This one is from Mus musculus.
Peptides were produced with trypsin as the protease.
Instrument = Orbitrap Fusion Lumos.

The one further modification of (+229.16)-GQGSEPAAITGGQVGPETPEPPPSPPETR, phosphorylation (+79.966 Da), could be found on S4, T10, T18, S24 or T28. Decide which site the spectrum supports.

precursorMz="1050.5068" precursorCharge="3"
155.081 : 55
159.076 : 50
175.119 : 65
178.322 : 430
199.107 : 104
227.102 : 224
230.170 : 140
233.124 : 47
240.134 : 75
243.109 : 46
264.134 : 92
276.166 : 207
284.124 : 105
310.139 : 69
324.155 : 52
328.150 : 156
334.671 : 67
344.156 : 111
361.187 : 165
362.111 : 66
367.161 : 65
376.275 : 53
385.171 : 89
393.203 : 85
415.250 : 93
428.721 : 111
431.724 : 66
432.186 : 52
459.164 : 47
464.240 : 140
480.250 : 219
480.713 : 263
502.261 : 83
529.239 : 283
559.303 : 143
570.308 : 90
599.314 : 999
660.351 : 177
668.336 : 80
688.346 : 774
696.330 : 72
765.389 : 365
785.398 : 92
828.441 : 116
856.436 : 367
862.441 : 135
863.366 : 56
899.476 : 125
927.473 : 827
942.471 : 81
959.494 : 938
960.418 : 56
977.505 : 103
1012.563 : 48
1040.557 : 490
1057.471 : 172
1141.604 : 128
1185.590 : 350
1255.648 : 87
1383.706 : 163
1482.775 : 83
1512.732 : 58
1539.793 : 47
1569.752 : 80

The peptide is (+229.16)-GQGSEPAAITGGQVGPETPEPPPS(+79.97)PPETR; the site is S24. The ion evidence from y2 at 276.166, y4 at 502.261 and y5 at 599.314 matches a modified S24 and not a modification on T28. ion(s): y8(2+) at 480.713, y9(2+) at 529.239 and y9 at 1057.471 | fits: S24 | does not fit: T18. The ions y8(2+) at 480.713, y9(2+) at 529.239 and y9 at 1057.471 fit S24 and not T10.

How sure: 99%
Fragment ions: 155.081 [int GP], 159.076 [int TG], 175.119 [y1], 199.107 [int TP], 227.102 [int EP], 230.170 [whole tag], 240.134 [int PAA], 243.109 [int GGQ], 276.166 [y2], 284.124 [int GPE], 310.139 [int PET-H2O], 324.155 [int PEP], 328.150 [int PET], 334.671 [y6-H3PO4(2+)], 344.156 [int TGGQ], 362.111 [int PPS(+79.97)], 385.171 [int SEPA], 415.250 [b2], 431.724 [y8-H3PO4(2+)], 432.186 [y7(2+)], 459.164 [int PPPS(+79.97)], 480.250 [y9-H3PO4(2+)], 480.713 [y8(2+)], 502.261 [y4], 529.239 [y9(2+)], 559.303 [b4], 599.314 [y5], 660.351 [a5], 668.336 [y6-H3PO4], 688.346 [b5], 765.389 [y7-H3PO4], 785.398 [b6], 828.441 [a7], 856.436 [b7], 862.441 [y8-H3PO4], 863.366 [y7], 899.476 [a8], 927.473 [b8], 959.494 [y9-H3PO4], 960.418 [y8], 1012.563 [a9], 1040.557 [b9], 1057.471 [y9], 1141.604 [b10], 1185.590 [y11-H3PO4], 1255.648 [b12], 1383.706 [b13], 1482.775 [b14], 1512.732 [y14-H3PO4], 1539.793 [b15], 1569.752 [y15-H3PO4]